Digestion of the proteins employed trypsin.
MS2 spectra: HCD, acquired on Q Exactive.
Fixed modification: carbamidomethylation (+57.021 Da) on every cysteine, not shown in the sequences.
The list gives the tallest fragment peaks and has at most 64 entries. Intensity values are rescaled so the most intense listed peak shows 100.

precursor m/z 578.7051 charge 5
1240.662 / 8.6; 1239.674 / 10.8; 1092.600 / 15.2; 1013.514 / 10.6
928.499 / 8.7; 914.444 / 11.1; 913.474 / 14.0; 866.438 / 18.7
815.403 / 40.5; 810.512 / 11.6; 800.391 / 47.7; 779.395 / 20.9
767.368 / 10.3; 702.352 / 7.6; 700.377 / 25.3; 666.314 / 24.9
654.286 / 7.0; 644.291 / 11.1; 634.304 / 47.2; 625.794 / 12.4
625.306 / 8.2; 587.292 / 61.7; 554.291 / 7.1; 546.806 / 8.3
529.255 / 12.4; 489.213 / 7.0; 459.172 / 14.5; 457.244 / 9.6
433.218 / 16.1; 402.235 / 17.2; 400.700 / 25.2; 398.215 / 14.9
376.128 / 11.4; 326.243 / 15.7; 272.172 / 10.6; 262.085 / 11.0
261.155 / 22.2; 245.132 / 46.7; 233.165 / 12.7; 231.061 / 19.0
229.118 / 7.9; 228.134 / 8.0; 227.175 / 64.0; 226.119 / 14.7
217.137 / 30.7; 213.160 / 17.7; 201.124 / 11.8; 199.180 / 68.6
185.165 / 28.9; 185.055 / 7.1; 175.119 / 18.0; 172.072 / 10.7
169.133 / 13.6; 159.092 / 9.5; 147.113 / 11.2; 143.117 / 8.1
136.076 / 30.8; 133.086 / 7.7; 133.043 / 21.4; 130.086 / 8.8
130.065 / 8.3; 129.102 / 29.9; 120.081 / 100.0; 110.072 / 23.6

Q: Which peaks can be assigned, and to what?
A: 147.113 (y1+ +K), 261.155 (y2+ +N), 398.215 (y3+ +H), 529.255 (y4+ +M), 666.314 (y5+ +H), 779.395 (y6+ +I), 554.291 (y9++ +TNI), 634.304 (y10++ +C), 227.175 (b2+ +IL), 326.243 (b3+ +V), 1092.600 (b10+), 546.806 (b10++), 1239.674 (b11+ +F), 129.102 (y1-H2O+), 130.086 (y1-NH3+), 625.306 (y10-H2O++), 625.794 (y10-NH3++), 199.180 (a2+), 376.128 (int(CTN)), 489.213 (int(CTNI)), 110.072 (immonium H), 120.081 (immonium F), 133.043 (immonium C(cam))

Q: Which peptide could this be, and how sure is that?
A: ILVLVSHSQDFLNGVCTNIIHMHNK (0.99)

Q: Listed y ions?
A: y1, y2, y3, y4, y5, y6, y9 and y10.

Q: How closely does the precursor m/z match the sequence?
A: Referenced to the computed m/z of 578.7031, the error is +3.5 ppm.

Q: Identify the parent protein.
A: ATP-binding cassette sub-family F member 2 (ABCF2, Q9UG63), residues 277 to 301.